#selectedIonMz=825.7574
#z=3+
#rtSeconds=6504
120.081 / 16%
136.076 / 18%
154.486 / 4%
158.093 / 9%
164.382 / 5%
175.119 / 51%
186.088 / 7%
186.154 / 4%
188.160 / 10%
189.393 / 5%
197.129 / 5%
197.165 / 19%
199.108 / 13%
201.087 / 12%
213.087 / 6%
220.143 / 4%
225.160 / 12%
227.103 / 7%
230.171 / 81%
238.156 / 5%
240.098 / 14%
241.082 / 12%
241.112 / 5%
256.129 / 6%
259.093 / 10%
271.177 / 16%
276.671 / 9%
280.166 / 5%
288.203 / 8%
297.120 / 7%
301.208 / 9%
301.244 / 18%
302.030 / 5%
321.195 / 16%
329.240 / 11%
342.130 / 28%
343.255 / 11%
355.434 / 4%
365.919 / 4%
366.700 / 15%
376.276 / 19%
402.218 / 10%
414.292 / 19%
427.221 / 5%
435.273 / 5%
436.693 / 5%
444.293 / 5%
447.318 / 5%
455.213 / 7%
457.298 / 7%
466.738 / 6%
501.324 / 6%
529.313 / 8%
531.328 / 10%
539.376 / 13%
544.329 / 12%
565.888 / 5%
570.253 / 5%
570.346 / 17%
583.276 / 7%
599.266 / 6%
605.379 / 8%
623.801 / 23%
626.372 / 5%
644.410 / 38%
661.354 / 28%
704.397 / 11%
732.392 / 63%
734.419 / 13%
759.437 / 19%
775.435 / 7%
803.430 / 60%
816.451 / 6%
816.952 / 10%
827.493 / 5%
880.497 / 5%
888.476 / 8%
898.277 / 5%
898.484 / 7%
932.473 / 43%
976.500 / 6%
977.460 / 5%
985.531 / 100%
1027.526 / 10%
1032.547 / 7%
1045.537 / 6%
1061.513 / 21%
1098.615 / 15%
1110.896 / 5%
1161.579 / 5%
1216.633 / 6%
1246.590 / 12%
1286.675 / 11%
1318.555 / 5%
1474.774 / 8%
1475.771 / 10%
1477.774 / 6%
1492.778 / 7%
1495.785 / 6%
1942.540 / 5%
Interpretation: (+229.16)-ALSC(+57.02)AAEEQGMLPEDLSGVIR (prob. 99%)
Monoisotopic mass: 2474.2348 Da
Mass error: +6.3 ppm
Matched intensity: 58%
Backbone bonds with an ion: 19 of 20
Source protein: Guanine nucleotide-binding protein G(i) subunit alpha-2 (Gnai2, P08752)
Protein positions: 109-129
Specificity: one end was not made by the enzyme
Order not fixed by the main ion series: G18-V19
Assigned peaks: y1-NH3 = 158.093 | y1 = 175.119 | QG internal = 186.088 | PE-CO internal = 199.108 | AE internal = 201.087 | PE internal = 227.103 | whole tag = 230.171 | EE-H2O internal = 241.082 | EE internal = 259.093 | y2-NH3 = 271.177 | y2 = 288.203 | b1 = 301.208 | PED internal = 342.130 | b2 = 414.292 | y4 = 444.293 | LPED internal = 455.213 | b3 = 501.324 | y5 = 531.328 | PEDLSG internal = 599.266 | y6 = 644.410 | b4 = 661.354 | a5 = 704.397 | b5 = 732.392 | y7 = 759.437 | a6 = 775.435 | b6 = 803.430 | y8 = 888.476 | b7 = 932.473 | y9 = 985.531 | b8 = 1061.513 | y10 = 1098.615 | b10 = 1246.590 | y12 = 1286.675

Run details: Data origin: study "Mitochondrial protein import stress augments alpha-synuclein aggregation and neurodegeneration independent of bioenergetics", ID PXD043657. The biological material was derived from Mus musculus. Recorded for this sample: material: spinal cord, Triton X-100 insoluble fraction; extract: 0.5% Triton X-100 insoluble fraction. The digestion used trypsin. The spectra were recorded on Orbitrap Fusion Lumos.